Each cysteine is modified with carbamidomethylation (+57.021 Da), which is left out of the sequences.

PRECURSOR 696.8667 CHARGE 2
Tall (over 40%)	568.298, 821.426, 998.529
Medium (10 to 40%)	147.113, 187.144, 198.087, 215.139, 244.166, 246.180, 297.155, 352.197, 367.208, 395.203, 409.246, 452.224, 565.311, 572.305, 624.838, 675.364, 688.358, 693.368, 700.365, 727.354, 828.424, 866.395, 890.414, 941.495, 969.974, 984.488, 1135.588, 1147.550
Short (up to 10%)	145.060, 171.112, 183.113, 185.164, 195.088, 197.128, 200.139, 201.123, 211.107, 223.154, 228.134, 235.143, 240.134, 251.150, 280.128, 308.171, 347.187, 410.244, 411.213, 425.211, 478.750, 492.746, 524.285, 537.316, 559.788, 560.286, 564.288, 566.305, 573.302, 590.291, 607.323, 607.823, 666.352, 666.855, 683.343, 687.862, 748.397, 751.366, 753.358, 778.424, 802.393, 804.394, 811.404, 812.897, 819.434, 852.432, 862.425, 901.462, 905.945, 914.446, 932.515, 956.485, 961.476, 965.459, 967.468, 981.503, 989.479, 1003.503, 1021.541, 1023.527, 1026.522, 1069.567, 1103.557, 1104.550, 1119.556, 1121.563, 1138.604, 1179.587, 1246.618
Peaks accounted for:
145.060  b1
147.113  y1
171.112  internal GL
195.088  internal HG
223.154  internal LH-CO
240.134  b2-H2O
246.180  y2
251.150  internal LH
308.171  internal LHG
347.187  b6 2+
367.208  a3
395.203  b3
409.246  y3
411.213  b7 2+
452.224  b4
492.746  b8 2+
537.316  a5
559.788  y9-NH3 2+
560.286  y9-NH3 2+ isotope
565.311  b5
568.298  y9 2+
572.305  y4
624.838  y10 2+
683.343  y5-NH3
687.862  p-H2O 2+
688.358  p-NH3 2+
693.368  b6
700.365  y5
804.394  b7-NH3
811.404  y6-NH3
821.426  b7
828.424  y6
967.468  b8-NH3
981.503  y8-NH3
984.488  b8
998.529  y8
1119.556  a9
1135.588  y9
1147.550  b9
1246.618  b10
Match: [Carbamyl]-TLHGLQQYYVK (99%)
Monoisotopic mass: 1391.7197 Da
Cleavages seen: 10 of 10
Precursor neutral mass: 1391.719 Da
Residues the ladder does not order: none

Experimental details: In terms of species, the sample is from Homo sapiens. Sample details: strain: NB4; material: cells; medium: RPMI-1640; method: label-free nanoLC-MS/MS, Q Exactive, Top10 HCD. Spectra were acquired by HCD fragmentation.